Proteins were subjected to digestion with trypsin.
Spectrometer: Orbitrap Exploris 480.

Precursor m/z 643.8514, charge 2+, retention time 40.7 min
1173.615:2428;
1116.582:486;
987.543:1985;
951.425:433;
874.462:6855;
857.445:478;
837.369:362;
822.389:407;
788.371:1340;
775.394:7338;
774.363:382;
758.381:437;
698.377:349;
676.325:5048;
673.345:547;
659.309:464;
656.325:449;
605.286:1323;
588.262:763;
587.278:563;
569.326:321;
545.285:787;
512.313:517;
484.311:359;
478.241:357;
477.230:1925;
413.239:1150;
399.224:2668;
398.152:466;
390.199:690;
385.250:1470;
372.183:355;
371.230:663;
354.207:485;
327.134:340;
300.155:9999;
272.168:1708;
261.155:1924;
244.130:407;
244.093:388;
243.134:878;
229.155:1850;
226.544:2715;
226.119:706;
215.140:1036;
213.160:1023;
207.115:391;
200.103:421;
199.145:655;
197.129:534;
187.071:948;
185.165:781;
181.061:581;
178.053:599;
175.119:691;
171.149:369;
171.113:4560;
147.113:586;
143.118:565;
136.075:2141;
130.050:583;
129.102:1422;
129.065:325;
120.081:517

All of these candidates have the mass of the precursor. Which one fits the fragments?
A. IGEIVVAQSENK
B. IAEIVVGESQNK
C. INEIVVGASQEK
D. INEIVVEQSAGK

Answer: A (IGEIVVAQSENK).

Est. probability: 0.99
Fragment annotation: y1-H2O (129.102); a2 (143.118); y1 (147.113); b2 (171.113); int VV-CO (171.149); int IV-CO (185.165); int GE (187.071); int VV (199.145); int AQ (200.103); int IV (213.160); int EI-CO (215.140); int EI (243.134); int EN (244.093); y2-NH3 (244.130); y2 (261.155); b3 (300.155); y3-H2O (372.183); y3 (390.199); int GEIV (399.224); b4 (413.239); y4 (477.230); a5 (484.311); b5 (512.313); y5-H2O (587.278); y5-NH3 (588.262); y5 (605.286); y6 (676.325); y7 (775.394); y8 (874.462); y9 (987.543); y10 (1116.582); y11 (1173.615)